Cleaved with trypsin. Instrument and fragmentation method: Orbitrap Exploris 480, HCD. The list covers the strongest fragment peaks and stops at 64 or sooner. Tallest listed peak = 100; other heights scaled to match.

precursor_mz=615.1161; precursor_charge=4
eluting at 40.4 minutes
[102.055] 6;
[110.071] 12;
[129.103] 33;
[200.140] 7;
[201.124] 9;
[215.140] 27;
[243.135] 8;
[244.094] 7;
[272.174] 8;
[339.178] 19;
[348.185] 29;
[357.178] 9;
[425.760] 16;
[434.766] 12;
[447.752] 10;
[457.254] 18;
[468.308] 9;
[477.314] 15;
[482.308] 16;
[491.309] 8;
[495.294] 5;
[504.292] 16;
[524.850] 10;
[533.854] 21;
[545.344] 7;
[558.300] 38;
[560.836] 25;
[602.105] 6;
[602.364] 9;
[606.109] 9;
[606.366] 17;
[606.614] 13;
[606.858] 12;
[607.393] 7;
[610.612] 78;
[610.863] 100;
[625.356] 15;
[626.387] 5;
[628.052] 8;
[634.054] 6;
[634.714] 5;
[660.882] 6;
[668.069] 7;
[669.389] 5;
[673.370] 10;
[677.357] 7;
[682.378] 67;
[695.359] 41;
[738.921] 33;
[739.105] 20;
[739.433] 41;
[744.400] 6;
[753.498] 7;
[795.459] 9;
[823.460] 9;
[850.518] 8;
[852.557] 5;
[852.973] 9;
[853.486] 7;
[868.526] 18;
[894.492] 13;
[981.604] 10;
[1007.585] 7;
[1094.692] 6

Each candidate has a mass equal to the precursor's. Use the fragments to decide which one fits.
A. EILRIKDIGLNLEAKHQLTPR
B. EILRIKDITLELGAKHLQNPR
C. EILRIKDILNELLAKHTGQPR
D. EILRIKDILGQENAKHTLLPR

(C)
b and y ions matched in the spectrum: 11 for A, 11 for B, 26 for C and 13 for D.

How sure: 0.99
Fragment ions:
* 102.055 = a1+
* 110.071 = imm H
* 200.140 = AK internal
* 215.140 = a2+
* 243.135 = b2+
* 244.094 = NE internal
* 272.174 = y2+
* 339.178 = y6-H2O++
* 348.185 = y6++
* 357.178 = LNE internal
* 425.760 = b7-H2O++
* 434.766 = b7++
* 447.752 = y8++
* 457.254 = y4+
* 482.308 = b8-H2O++
* 491.309 = b8++
* 495.294 = b4-NH3+
* 504.292 = y9++
* 558.300 = y5+
* 560.836 = y10++
* 607.393 = b5-H2O+
* 610.612 = p-H2O++++
* 610.863 = p-NH3++++
* 625.356 = y11++
* 634.054 = b16+++
* 660.882 = b11-NH3++
* 669.389 = b11++
* 673.370 = y12-H2O++
* 677.357 = y6-H2O+
* 682.378 = y12++
* 695.359 = y6+
* 738.921 = y13++
* 739.105 = y19+++
* 753.498 = b6+
* 795.459 = y14++
* 823.460 = y7+
* 850.518 = b7-H2O+
* 852.973 = y15++
* 868.526 = b7+
* 894.492 = y8+
* 981.604 = b8+
* 1007.585 = y9+
* 1094.692 = b9+